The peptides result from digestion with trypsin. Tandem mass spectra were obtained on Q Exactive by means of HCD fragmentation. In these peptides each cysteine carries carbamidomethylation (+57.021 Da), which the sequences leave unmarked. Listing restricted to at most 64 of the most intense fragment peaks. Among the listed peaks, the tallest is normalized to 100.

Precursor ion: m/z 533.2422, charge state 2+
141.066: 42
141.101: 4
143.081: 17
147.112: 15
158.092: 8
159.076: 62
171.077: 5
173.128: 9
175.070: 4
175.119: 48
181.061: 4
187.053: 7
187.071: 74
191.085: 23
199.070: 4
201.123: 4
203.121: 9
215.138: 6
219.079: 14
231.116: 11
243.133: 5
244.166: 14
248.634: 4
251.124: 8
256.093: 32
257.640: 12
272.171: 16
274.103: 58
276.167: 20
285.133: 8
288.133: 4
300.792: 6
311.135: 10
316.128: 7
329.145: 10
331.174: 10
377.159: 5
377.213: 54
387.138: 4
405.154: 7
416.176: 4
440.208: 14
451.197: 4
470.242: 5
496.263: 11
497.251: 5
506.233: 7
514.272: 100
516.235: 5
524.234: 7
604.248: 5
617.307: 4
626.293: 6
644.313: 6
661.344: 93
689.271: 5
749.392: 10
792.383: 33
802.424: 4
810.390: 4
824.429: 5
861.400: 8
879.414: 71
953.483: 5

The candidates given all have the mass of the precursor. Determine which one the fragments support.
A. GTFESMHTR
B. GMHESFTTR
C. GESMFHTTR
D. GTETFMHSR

It is C, GESMFHTTR. Matched b and y ion counts: 3 for A, 4 for B, 13 for C and 2 for D.

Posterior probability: 99%
Peak annotations:
y1-NH3	158.092
a2	159.076
y1	175.119
b2	187.071
SM-CO internal	191.085
SM internal	219.079
y4-H2O++	248.634
b3-H2O	256.093
y4++	257.640
b3	274.103
y2	276.167
FH internal	285.133
y5++	331.174
y3	377.213
MFH internal	416.176
y7++	440.208
y4-H2O	496.263
y4-NH3	497.251
y4	514.272
precursor-H2O++	524.234
y5-NH3	644.313
y5	661.344
b6	689.271
y6	792.383
y7-H2O	861.400
y7	879.414